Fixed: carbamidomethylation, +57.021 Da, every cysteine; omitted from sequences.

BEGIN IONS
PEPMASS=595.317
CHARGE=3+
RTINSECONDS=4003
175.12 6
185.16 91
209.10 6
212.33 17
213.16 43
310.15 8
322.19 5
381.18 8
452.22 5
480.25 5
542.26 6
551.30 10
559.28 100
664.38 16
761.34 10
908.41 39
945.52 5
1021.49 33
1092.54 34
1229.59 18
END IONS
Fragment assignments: 175.12 = y1, 185.16 = a2, 209.10 = internal-HA, 213.16 = b2, 310.15 = internal-ATH, 542.26 = y5-NH3, 559.28 = y5, 761.34 = y7, 908.41 = y8, 1021.49 = y9, 1092.54 = y10, 1229.59 = y11
Candidate: VIVAATHAIFSDPASER
Confidence: very high, 99%
PTMs: none; Monoisotopic mass: 1782.9264 Da; Backbone bonds with an ion: 8 of 16; Neutral mass: 1782.929 Da; Order not shown by the fragments: V1-I2, V3-T6, S11-D12, P13-E16

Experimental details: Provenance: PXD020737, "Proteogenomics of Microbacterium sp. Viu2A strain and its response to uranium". The sample analysed here came from Microbacterium sp. Recorded for this sample: strain: Viu2A. The protease used was trypsin. The instrument in this experiment was Q Exactive HF.